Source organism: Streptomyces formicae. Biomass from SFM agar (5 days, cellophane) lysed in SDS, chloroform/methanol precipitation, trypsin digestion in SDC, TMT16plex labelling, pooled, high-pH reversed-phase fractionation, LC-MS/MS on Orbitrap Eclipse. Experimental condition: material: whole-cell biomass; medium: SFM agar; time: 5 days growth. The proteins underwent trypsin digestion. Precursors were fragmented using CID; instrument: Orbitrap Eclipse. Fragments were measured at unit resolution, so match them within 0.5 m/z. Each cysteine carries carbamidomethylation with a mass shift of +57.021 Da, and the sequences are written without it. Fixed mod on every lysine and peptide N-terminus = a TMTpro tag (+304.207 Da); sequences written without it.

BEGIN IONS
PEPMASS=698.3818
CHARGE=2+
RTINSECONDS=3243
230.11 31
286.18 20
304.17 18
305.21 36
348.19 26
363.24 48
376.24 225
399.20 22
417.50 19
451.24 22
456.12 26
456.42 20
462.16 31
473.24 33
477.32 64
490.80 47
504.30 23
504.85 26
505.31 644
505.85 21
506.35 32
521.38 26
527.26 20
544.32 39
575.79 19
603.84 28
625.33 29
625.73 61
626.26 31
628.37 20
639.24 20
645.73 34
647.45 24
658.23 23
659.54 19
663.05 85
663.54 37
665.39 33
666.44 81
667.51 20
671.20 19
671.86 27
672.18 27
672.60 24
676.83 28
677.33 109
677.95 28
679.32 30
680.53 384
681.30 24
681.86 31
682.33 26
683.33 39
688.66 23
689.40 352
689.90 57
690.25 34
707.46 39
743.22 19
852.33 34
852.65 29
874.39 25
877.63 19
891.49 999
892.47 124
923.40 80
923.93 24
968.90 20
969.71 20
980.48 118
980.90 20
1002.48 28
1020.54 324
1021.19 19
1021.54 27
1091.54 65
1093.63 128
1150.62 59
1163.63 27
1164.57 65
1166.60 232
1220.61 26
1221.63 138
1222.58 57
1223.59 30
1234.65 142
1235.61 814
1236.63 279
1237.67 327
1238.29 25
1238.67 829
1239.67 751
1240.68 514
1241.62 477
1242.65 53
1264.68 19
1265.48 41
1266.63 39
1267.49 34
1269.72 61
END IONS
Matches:
* AEPSYAGLGAR [very strong]
PTMs: only the fixed ones | Chemical formula: C55[13C]7H99N15[15N]2O19 | Monoisotopic mass: 1394.7479 Da | Precursor mass error: +0.8 ppm | Explained intensity: 30% | Bond coverage: 9 of 10 | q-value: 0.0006 | Neutral mass: 1394.749 Da
Labelled peaks:
- y9, 891.49
- b2, 505.31
- y10, 1020.54
- b1, 376.24
- b10, 1221.63
- b8, 1093.63
- y9 M+1, 892.47
- b7, 980.48
- b6, 923.40
- a2, 477.32
- b9, 1150.62
- b10 M+1, 1222.58
- y6, 544.32
- y7, 707.46
- y5, 473.24
- y10-H2O, 1002.48
- a1, 348.19